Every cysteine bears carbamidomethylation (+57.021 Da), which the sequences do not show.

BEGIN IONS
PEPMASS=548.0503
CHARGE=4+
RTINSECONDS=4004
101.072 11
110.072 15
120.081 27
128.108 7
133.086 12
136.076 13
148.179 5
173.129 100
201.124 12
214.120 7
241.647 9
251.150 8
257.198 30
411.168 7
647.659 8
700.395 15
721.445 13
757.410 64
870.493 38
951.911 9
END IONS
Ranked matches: {"TVDSLKGQYDVLIGAFHLGR": "strong, 90%"}
Mods: none | Formula: C99H157N27O29 | Monoisotopic mass: 2188.1641 Da | Share of listed intensity explained: 77% | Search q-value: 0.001 | Precursor neutral mass: 2188.172 Da | Order not shown by the fragments: T1-V2, D3-L12, A15-F16, H17-R20
Fragment matches: imm Q at 101.072, imm H at 110.072, imm F at 120.081, imm Y at 136.076, a(2) at 173.129, b(2) at 201.124, y(4)^2 at 241.647, int(HL) at 251.150, y(6) at 700.395, y(7) at 757.410, y(8) at 870.493

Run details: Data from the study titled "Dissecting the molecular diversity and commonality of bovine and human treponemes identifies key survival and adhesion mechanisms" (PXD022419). Experimental condition: material: cell pellet. Enzyme used for proteolysis: trypsin. Mass spectrometer: Q Exactive.